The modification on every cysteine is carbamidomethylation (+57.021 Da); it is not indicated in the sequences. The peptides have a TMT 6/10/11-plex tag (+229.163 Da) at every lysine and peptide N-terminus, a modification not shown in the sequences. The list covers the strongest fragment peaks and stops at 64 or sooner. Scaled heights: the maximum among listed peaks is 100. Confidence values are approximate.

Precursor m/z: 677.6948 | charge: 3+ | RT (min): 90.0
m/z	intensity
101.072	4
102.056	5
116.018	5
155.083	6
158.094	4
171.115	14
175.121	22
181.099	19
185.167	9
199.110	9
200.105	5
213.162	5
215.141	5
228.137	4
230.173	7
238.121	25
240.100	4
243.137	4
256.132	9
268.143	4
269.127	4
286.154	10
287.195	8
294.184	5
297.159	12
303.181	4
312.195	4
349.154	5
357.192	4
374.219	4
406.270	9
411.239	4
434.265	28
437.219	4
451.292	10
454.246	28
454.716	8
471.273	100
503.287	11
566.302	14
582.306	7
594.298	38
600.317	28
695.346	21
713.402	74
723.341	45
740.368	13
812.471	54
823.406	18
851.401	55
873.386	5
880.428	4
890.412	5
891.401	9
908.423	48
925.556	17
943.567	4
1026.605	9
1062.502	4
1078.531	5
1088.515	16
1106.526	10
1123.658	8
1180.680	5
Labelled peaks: 471.273 y4 | 713.402 y6 | 851.401 b5 | 812.471 y7 | 908.423 b6 | 723.341 b4 | 594.298 b3 | 600.317 y5 | 454.246 y4-NH3 | 434.265 b2 | 238.121 int GPT-H2O | 175.121 y1 | 695.346 a4 | 181.099 int PT-H2O | 823.406 a5 | 925.556 y8 | 1088.515 b8-H2O | 566.302 a3 | 171.115 int PT-CO | 297.159 int PAQ | 1106.526 b8 | 286.154 y2-NH3 | 406.270 a2 | 891.401 b6-NH3 | 199.110 int PT | 1026.605 y9 | 185.167 int LV-CO | 256.132 int GPT | 287.195 b1 | 1123.658 y10 | 230.173 intact tag | 582.306 y5-H2O | 155.083 int GP | 215.141 int TL | 1180.680 y11 | 213.162 int LV | 102.056 Imm-E | 294.184 int PTL-H2O | 890.412 b6-H2O | 200.105 int AQ | 1078.531 a8 | 101.072 Imm-Q | 312.195 int PTL | 880.428 a6 | 357.192 y3-NH3 | 374.219 y3 | 158.094 y1-NH3 | 243.137 int IE | 303.181 y2
Sequences that fit: {"GFCEQGPTLVIEPAQR": 0.99}
Mods: only the fixed ones
Elemental formula: C86[13C]4H144N23[15N]O27S
Mass error: +8.2 ppm
Cleavages seen: 15 of 15
Protein: NADH dehydrogenase (Quinone) (Dhaf_1397, B8FNS8)
Protein positions: 51-66
Taxon: Desulfitobacterium hafniense
Precursor neutral mass: 2030.063 Da

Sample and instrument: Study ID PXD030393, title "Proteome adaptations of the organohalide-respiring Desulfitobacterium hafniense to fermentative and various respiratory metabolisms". Taxonomy: Desulfitobacterium hafniense DCB-2. Experimental condition: strain: DCB-2; material: cells; extract: OFF-Gel peptide fraction; fraction: 02. Digestion of the proteins employed trypsin. Instrument used: Orbitrap Fusion Lumos. Fragmentation used: HCD.